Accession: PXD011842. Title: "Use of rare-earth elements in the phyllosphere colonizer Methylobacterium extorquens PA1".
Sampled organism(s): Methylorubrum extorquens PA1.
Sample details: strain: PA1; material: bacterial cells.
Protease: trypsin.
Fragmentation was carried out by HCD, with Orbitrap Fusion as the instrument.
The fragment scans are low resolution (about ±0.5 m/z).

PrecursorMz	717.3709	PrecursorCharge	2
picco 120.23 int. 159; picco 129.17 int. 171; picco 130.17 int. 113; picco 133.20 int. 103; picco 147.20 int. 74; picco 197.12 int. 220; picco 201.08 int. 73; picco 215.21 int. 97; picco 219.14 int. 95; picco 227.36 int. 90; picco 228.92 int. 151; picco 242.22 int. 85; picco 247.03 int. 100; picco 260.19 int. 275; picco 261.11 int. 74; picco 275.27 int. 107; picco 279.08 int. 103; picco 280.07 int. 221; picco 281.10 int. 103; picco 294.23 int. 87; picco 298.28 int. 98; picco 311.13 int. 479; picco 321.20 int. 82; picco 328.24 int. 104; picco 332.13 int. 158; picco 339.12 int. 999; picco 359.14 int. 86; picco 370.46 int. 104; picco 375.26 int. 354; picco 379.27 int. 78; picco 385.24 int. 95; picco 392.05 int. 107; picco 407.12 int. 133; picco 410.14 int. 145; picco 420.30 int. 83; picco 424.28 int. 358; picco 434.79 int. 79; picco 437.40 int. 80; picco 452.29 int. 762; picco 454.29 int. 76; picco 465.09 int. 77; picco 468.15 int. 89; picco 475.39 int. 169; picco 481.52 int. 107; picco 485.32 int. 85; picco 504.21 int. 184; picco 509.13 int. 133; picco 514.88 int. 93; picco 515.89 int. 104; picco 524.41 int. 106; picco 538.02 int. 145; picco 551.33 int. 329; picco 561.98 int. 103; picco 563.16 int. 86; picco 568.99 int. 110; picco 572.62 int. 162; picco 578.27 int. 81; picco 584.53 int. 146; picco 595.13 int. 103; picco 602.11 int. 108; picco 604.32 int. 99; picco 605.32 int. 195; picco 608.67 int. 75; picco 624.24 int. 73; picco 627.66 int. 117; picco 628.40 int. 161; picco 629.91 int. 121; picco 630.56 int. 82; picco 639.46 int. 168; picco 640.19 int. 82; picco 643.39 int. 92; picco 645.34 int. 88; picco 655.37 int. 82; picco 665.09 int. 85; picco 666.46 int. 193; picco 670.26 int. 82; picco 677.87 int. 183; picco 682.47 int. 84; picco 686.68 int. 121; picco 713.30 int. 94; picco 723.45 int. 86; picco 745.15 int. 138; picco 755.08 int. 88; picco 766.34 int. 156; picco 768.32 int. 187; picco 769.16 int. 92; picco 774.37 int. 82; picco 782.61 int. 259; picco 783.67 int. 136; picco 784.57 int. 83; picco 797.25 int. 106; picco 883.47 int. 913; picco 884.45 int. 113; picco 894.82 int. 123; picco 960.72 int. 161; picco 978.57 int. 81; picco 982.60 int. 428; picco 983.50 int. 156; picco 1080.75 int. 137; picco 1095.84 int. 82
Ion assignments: y1 147.20, y2 260.19, y3 375.26, y5 605.32, y7 883.47, y8 982.60, b3 339.12, b4 452.29, b5 551.33, b6 666.46, y1-H2O 129.17, y2-H2O 242.22, b3-H2O 321.20, a3 311.13, a4 424.28, y7 isotope 884.45, y8 isotope 983.50
Candidates:
1. (-17.03)-QNLLVDYMVDLK, 99%
Molecular formula: C65H104N14O20S; Error: +0.0 ppm; Observed mass: 1432.727 Da; Residues the ladder does not order: Q1-L3, M8-V9